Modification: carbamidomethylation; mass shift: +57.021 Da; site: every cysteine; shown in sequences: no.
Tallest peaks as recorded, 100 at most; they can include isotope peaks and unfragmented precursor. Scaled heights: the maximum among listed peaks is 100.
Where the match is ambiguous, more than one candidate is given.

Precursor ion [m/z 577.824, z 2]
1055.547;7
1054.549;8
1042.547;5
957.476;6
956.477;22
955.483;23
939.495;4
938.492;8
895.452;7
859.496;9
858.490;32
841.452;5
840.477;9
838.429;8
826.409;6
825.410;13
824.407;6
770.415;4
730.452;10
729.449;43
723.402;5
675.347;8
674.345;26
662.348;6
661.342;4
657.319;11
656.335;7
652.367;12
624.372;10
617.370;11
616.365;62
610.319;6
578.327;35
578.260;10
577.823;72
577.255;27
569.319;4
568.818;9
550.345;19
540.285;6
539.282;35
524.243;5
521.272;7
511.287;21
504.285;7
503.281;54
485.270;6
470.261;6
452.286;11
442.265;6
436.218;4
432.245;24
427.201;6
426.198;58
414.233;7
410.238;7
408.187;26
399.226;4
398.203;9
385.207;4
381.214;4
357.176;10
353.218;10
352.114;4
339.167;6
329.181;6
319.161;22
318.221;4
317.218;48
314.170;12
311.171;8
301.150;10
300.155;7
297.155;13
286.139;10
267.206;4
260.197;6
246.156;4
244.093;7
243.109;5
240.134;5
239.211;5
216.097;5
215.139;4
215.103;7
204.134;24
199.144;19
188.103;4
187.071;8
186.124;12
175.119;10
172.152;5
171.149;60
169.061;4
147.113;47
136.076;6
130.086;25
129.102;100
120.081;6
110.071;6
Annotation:
- y1-H2O, 129.10
- y1-NH3, 130.09
- y1, 147.11
- b2, 169.06
- internal-GK, 186.12
- internal-AD, 187.07
- internal-ADG, 244.09
- y2, 260.20
- internal-DGL, 286.14
- b3, 297.16
- internal-IAD, 300.16
- y3, 317.22
- y3+i, 318.22
- internal-IADG, 357.18
- a4, 398.20
- b4-H2O, 408.19
- y4-H2O, 414.23
- b4, 426.20
- b4+i, 427.20
- y4, 432.25
- y5-H2O, 485.27
- y5, 503.28
- y5+i, 504.29
- a5, 511.29
- b5-H2O, 521.27
- b5, 539.28
- b5+i, 540.29
- precursor-H2O(2+), 568.82
- precursor-H2O(2+)+i, 569.32
- precursor(2+), 577.82
- precursor(2+)+i, 578.33
- y6, 616.37
- y6+i, 617.37
- a6, 624.37
- b6, 652.37
- b7, 723.40
- y7, 729.45
- y7+i, 730.45
- b8, 838.43
- y8-H2O, 840.48
- y8, 858.49
- y8+i, 859.50
- b9, 895.45
Peptide call: [Gln->pyro-Glu]-QGKEIIADGLK - confident, 99%
Modifications: cyclisation to pyroglutamate on the N-terminus | Formula: C51H87N13O17 | Intensity explained: 62% | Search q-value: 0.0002 | Protein match: Titin (TTN, Q8WZ42) | Residues: 31891-31901 | Organism: Homo sapiens | Order taken from the database: Q1-G2

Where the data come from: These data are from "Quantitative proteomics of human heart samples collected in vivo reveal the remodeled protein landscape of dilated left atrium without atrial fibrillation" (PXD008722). The sample is from Homo sapiens. Conditions of this sample: material: right atrium biopsy; clinical group: mitral valve regurgitation; fraction: 9. Digestion: trypsin. Acquisition details: instrument Q Exactive, fragmentation HCD.